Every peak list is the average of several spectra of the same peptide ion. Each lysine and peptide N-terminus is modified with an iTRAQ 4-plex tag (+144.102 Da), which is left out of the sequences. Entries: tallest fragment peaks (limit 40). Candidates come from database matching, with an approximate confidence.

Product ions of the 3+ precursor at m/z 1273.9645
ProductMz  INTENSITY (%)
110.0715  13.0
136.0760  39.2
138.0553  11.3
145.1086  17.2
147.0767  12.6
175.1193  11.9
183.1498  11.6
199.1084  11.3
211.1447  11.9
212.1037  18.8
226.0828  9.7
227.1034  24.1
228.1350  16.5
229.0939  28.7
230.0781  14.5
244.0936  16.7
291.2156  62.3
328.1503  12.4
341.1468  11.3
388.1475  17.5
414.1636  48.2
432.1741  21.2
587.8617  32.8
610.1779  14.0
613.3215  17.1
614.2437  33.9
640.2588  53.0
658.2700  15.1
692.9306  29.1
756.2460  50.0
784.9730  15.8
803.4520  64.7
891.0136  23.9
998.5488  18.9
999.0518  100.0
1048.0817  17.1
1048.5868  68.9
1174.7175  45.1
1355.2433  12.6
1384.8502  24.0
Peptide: KSPSDVKPLPSPDTDVPLSSVEIENPETS[+79.9663]DQ
Match probability: 55%
Also possible: KSPSDVKPLPSPDTDVPLSSVEIENPET[+79.9663]SDQ (prob. 30%)
The fragments leave the site open.
Peak assignments (best match):
b15^2 999.0518
b16^2 1048.5868
b5 803.4520
y6 756.2460
b7 1174.7175
b7^2 587.8617
b9^2 692.9306
PE internal 227.1034
b9 1384.8502
b13^2 891.0136
y4-H3PO4 432.1741
NP internal 212.1037
tag ion 145.1086
PLSSVE internal 613.3215
y2-H2O 244.0936
b11^2 784.9730
y6-H3PO4 658.2700
PETS[+79.9663]D internal 610.1779
y1 147.0767
PET internal 328.1503
PL internal 211.1447
PL-CO internal 183.1498
ENP internal 341.1468
PE-CO internal 199.1084

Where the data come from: This sample is of Plasmodium falciparum origin. The peptide ions were fragmented by HCD.